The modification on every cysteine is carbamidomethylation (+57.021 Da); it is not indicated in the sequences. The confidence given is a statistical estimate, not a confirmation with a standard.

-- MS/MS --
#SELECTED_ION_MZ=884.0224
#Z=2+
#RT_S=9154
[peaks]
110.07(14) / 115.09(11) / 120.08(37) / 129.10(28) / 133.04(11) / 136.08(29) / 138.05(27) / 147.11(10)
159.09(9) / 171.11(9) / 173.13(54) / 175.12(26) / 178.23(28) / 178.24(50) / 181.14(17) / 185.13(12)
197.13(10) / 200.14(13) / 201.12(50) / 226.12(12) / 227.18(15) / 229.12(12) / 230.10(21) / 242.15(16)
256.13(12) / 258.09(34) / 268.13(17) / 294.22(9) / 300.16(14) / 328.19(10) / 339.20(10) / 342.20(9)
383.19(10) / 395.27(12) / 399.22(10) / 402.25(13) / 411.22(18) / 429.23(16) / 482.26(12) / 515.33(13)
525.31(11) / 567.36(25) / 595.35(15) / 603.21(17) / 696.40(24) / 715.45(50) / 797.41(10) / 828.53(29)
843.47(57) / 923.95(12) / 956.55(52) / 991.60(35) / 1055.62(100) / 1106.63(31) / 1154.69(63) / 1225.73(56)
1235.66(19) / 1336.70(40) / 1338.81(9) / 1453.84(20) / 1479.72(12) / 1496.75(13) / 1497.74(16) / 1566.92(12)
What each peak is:
181.14 → y1
294.22 → y2
395.27 → y3
567.36 → y5
696.40 → y6
843.47 → y7
956.55 → y8
1055.62 → y9
1154.69 → y10
1225.73 → y11
1338.81 → y12
1453.84 → y13
1566.92 → y14
201.12 → b2
429.23 → b4
411.22 → b4-18
595.35 → b6-18
173.13 → a2
171.11 → int(AV)
185.13 → int(LA)
229.12 → int(LD)
300.16 → int(DLA)
328.19 → int(VLD)
342.20 → int(LDL)
399.22 → int(DLAV)
120.08 → immonium F
Shortlist:
1. TVLDLAVVLFETATLR(+6), high
PTMs: a heavy SILAC label on R16 | Calculated mass: 1766.0285 Da | Error: +1.0 ppm | Backbone bonds with an ion: 13 of 15 | Organism: Homo sapiens | Observed mass: 1766.030 Da | Order taken from the database: T1-V2, T12-A13

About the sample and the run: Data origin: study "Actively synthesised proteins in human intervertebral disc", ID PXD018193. The sample was obtained from Homo sapiens. Conditions of this sample: material: nucleus pulposus; clinical group: adolescent idiopathic scoliosis (young, non-degenerated); treatment: ex vivo explant culture with heavy arginine and lysine in hypoxia (1% oxygen); time: 7 days; medium: arginine- and lysine-free alpha-MEM with 10% dialysed FBS, Arg6 and Lys4. Proteins were proteolysed with trypsin. Acquisition details: instrument Orbitrap Fusion Lumos, fragmentation HCD.